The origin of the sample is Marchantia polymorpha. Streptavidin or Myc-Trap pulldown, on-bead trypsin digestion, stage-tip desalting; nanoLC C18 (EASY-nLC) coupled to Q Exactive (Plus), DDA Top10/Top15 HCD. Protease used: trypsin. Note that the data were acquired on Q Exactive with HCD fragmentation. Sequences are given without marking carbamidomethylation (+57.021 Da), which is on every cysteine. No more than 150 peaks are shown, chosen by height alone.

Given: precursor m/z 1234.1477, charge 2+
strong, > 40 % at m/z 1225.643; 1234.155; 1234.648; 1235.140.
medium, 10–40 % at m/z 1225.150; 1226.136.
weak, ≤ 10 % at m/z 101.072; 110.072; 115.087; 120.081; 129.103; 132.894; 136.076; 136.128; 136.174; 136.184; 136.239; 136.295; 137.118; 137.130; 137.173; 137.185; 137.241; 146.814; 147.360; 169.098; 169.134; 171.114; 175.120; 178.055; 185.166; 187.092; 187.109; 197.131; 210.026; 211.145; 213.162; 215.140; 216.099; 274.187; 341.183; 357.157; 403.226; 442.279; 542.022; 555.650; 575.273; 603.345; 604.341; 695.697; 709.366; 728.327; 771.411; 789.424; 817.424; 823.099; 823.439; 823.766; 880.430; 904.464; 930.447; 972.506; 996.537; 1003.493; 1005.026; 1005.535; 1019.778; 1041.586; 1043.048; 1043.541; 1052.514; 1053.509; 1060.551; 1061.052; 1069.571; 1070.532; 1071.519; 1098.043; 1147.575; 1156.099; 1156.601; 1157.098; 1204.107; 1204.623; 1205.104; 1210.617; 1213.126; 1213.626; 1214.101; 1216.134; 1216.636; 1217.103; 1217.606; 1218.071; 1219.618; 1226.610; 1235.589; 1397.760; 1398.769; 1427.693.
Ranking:
#1 ISEERRPSDGAVEVPLESIEVR [90%]
Molecular formula: C104H175N31O38 | Error: +3.8 ppm | Bonds covered: 9 of 21 | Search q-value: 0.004 | Protein match: D-3-phosphoglycerate dehydrogenase (AXG93_1333s1150, A0A176WQX5) | Protein positions: 491-512 | Neutral mass: 2466.281 Da
Peaks accounted for:
175.12  y1+
274.19  y2+
403.23  y3+
603.35  y5+
1041.59  y9+
1397.76  y13+
1005.03  y18++
1069.57  y19++
771.41  b6+
1070.53  b9+
996.54  y18-NH3++
1060.55  y19-H2O++
1052.51  b9-H2O+
1225.15  prec-H2O++
1225.64  prec-NH3++
171.11  int(AV)
211.15  int(PL)
1005.54  y18++ iso1
1053.51  b9-H2O+ iso1
1061.05  y19-H2O++ iso1
1226.14  prec-NH3++ iso1
1398.77  y13+ iso1